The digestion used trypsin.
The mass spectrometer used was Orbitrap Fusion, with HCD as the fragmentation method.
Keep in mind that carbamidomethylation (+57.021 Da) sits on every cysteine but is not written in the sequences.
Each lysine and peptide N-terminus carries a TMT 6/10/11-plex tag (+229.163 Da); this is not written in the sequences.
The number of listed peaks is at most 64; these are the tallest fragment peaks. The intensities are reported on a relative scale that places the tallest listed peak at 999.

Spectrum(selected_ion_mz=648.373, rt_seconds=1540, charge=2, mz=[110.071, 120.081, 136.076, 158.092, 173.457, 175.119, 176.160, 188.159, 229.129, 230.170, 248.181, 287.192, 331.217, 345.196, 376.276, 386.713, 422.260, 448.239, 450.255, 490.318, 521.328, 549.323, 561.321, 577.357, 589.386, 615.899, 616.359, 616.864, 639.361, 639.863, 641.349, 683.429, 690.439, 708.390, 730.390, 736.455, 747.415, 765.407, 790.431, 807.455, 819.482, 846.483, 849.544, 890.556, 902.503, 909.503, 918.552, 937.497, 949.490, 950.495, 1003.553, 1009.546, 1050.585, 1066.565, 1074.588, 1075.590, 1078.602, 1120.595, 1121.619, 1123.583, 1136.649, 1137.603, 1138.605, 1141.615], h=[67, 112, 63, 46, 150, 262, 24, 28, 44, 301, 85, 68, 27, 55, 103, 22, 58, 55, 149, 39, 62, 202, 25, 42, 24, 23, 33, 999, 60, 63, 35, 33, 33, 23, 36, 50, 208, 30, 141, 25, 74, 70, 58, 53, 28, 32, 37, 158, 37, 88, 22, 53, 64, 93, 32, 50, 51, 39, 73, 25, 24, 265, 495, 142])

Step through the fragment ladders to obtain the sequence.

The 2+ precursor at m/z 648.373 corresponds to a neutral mass of 1294.731 Da.

y series, read from the C-terminus, beginning at water plus a proton (19.018):
y1 175.119: +156.101 = R
y ion 747.415: +572.296 = a gap that this step does not resolve
y ion 846.483: +99.068 = V
y ion 1009.546: +163.063 = Y
From the final y ion to the full peptide (MH+): 286.19 = G with the terminal +229.16

b ladder, starting at 1.007 for a proton, read from the N-terminus:
b1 287.192: +286.185 = G with the terminal +229.16
b2 450.255: +163.063 = Y
b3 549.323: +99.068 = V
b ion 790.431: +241.108 = a gap that this step does not resolve
b ion 937.497: +147.066 = F
b ion 1050.585: +113.088 = L/I
b ion 1121.619: +71.034 = A
Gap from the last b ion to MH+ - H2O: 156.11 = R

So far the sequence reads GYV<gap 241.108>FLAR, with masses in place of the unread parts. Each L may be isoleucine.

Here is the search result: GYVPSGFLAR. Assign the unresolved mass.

241.108: PSG, 241.106 by calculation
Calculated mass 1294.724 Da; observed 1294.731 Da.

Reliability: high, 99%
Peaks accounted for:
m/z 120.081: immonium F
m/z 136.076: immonium Y
m/z 158.092: y1-NH3
m/z 175.119: y1
m/z 229.129: y2-NH3
m/z 230.170: cleaved tag
m/z 287.192: b1
m/z 422.260: a2
m/z 450.255: b2
m/z 521.328: a3
m/z 549.323: b3
m/z 639.361: prec-H2O^2
m/z 639.863: prec-H2O^2+i
m/z 730.390: y7-NH3
m/z 747.415: y7
m/z 790.431: b6
m/z 846.483: y8
m/z 909.503: a7
m/z 937.497: b7
m/z 1009.546: y9
m/z 1050.585: b8
m/z 1121.619: b9
Another precursor seems to contribute: TFVLEVM[Oxidation]GR [z=2] - b3 577.357, b4 690.439, b5 819.482, b6 918.552